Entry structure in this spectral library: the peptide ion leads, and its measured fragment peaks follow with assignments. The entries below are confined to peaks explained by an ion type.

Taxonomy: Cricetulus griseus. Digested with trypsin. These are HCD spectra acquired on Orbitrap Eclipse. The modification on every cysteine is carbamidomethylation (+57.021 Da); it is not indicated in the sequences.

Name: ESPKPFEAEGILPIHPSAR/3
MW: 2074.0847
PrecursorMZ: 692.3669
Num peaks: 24
175.12 4 y1
183.15 8 internal-LP-28
185.09 4 internal-SP
189.09 5 a2
211.14 4 internal-LP
217.08 6 b2
226.15 21 internal-PK
284.15 15 y5^2
323.21 7 internal-PKP
389.22 29 y7^2
430.24 25 y4
445.76 12 y8^2
536.75 6 b10^2
567.30 15 y5
680.38 9 y6
686.36 6 b6
686.70 6 p-17^3
777.44 100 y7
817.44 11 y15^2
890.52 16 y8
1054.48 8 b10-18
1072.48 24 b10
1185.57 14 b11
1298.65 6 b12
How sure: 99%

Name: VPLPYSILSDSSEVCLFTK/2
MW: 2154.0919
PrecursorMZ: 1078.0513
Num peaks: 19
169.13 26 a2
197.13 85 b2
248.16 23 y2
261.12 34 internal-PY
310.21 26 b3
348.15 68 internal-PYS
395.23 24 y3
461.24 33 internal-LPYS
668.34 49 y5
914.94 25 y16-17^2
923.45 78 y16^2
923.95 100 y16^2 M+1
1185.54 27 y10
1186.53 34 y10 M+1
1272.57 91 y11
1385.65 99 y12
1585.78 40 y14
1845.88 64 y16
1846.88 88 y16 M+1
How sure: 99%

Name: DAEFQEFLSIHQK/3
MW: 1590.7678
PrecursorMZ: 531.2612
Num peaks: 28
159.08 100 a2
169.06 5 b2-18
173.13 15 internal-LS-28
187.07 47 b2
201.09 6 internal-AE
201.12 11 internal-LS
230.11 6 internal-QE-28
257.16 9 y2-18
258.11 12 internal-QE
258.14 7 y2-17
266.12 5 internal-HQ
275.17 7 y2
276.13 15 internal-FQ
306.68 6 y5^2
316.11 14 b3
387.17 11 internal-EFQ-18
405.18 14 internal-EFQ
412.23 32 y3
556.30 11 y9-18^2
556.79 27 y9-17^2
612.34 48 y5
638.84 10 y10^2
694.35 6 y11-18^2
720.29 5 b6
725.43 26 y6
872.50 24 y7
983.52 6 y8-18
1001.54 19 y8
How sure: 99%